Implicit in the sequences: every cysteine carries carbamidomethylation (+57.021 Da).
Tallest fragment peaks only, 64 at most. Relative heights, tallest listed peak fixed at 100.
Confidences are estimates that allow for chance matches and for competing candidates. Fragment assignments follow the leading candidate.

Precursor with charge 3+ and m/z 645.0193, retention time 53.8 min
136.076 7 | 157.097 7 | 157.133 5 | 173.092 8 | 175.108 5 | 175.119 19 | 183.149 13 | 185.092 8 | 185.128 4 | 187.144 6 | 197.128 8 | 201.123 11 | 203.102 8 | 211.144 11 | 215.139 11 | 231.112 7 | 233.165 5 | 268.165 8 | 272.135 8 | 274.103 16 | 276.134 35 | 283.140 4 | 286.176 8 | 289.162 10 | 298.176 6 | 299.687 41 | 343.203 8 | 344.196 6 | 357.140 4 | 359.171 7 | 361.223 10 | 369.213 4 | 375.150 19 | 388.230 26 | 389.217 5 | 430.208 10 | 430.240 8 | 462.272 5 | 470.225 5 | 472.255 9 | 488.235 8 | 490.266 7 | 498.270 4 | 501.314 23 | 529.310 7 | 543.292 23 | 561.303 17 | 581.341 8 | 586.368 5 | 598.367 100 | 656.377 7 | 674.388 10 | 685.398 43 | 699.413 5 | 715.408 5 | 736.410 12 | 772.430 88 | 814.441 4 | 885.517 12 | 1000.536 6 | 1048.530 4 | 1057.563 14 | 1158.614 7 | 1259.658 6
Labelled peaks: y5 598.367, y7 772.430, y6 685.398, y5²⁺ 299.687, b3 276.134, y3 388.230, y4 501.314, b6-H2O 543.292, y1 175.119, int(TTGD) 375.150, b6 561.303, int(TGD) 274.103, y10 1057.563, int(PL-CO) 183.149, y8 885.517, int(IS) 201.123, int(LT) 215.139, int(PL) 211.144, y2 289.162, b7 674.388, a4 361.223, b5-H2O 472.255, int(TA) 173.092, int(LT-H2O) 197.128, int(TT) 203.102, int(SP) 185.092, y5-NH3 581.341, int(LTA) 286.176, y2-NH3 272.135, int(LTA-H2O) 268.165, y6²⁺ 343.203, b7-H2O 656.377, y11 1158.614, b5 490.266, int(SP-CO) 157.097, int(LT-CO) 187.144, y9 1000.536, int(SPL) 298.176, y12 1259.658, int(TT-CO) 175.108, int(AI-CO) 157.133, b4 389.217, a5 462.272, int(AI) 185.128, b11 1048.530
Top candidate: AGFLTAITTGDISSPLVNR
P(correct): 0.99
Elemental formula: C85H141N23O28
Calculated mass: 1932.0316 Da
Precursor error: +2.3 ppm
Explained intensity: 86%
Cleavages seen: 16 of 18
Protein: Aconitate hydratase B (acnB, B6EL27)
Protein positions: 65-83
Organism: Aliivibrio salmonicida
Observed mass: 1932.036 Da

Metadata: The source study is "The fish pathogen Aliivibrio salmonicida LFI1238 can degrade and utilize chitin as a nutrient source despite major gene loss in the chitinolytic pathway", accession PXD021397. The sample under study is from Aliivibrio salmonicida LFI1238. Recorded for this sample: strain: LFI1238; medium: minimal medium with 1% beta-chitin as sole carbon source; time: mid-exponential phase. The proteins underwent trypsin digestion. Note that the data were acquired on Q Exactive with HCD fragmentation.